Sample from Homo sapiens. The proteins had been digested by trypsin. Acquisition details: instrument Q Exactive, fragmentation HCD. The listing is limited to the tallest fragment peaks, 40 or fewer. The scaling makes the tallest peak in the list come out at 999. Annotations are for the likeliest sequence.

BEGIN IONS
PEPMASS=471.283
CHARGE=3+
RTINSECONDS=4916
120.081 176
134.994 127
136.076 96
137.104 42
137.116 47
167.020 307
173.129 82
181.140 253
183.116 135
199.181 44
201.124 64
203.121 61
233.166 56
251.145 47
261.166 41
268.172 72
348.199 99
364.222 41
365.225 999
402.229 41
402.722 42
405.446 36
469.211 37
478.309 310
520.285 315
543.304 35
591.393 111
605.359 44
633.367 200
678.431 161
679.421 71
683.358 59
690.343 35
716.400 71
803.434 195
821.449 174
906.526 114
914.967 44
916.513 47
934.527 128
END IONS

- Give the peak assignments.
  181.140 (y1) | 268.172 (y2) | 365.225 (y3) | 183.116 (y3^2) | 478.309 (y4) | 591.393 (y5) | 678.431 (y6) | 520.285 (b4) | 633.367 (b5) | 821.449 (b7) | 934.527 (b8) | 251.145 (y2-17) | 348.199 (y3-17) | 716.400 (b6-18) | 803.434 (b7-18) | 173.129 (internal-SL-28) | 201.124 (internal-SL)

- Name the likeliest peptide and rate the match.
  DR[Label:13C(6)]IEITSLLPSR[Label:13C(6)]
Posterior probability: 99%